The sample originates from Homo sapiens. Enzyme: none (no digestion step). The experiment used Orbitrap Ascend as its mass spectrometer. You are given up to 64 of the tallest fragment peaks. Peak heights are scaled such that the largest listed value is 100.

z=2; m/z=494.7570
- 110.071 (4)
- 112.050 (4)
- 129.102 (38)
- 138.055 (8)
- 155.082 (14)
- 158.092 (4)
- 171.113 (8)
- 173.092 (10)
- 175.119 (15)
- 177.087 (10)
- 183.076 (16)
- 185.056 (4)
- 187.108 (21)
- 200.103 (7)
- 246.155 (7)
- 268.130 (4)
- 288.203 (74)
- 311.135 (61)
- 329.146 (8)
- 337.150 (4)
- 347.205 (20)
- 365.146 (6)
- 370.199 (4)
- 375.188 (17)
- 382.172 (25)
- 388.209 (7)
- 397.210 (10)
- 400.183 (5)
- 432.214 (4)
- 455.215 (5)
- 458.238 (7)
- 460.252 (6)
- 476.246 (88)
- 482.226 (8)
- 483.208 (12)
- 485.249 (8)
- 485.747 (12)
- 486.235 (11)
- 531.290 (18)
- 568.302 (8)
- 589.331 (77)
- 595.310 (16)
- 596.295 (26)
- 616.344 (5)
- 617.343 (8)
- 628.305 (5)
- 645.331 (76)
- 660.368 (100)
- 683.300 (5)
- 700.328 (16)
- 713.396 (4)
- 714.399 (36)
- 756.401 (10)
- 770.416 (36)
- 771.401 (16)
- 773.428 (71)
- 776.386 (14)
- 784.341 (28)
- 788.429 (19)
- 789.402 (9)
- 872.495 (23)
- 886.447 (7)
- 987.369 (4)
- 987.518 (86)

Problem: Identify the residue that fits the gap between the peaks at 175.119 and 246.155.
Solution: The gap amounts to 71.036; the matching residue is alanine (A) at residue mass 71.037.

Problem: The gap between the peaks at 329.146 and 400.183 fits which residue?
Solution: The spacing comes out at 71.037. That corresponds to alanine (A), residue mass 71.037.

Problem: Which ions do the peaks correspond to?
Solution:
  175.119 y1
  246.155 y2
  347.205 y3
  476.246 y4
  589.331 y5
  660.368 y6
  788.429 y7
  329.146 b3
  400.183 b4
  158.092 y1-NH3
  458.238 y4-H2O
  770.416 y7-H2O
  771.401 y7-NH3
  183.076 b2-H2O
  311.135 b3-H2O
  382.172 b4-H2O
  173.092 a2
  485.747 parent-H2O++
  200.103 internal-AQ

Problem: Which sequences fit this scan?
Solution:
1. EAQAIETAR (confidence 99%)
Likely co-fragmented peptide: DVKNAGDLR/2 at m/z 494.26, with y2 288.203, y4 460.252, y5 531.290, y6 645.331, b7 700.328, y7 773.428, y8 872.495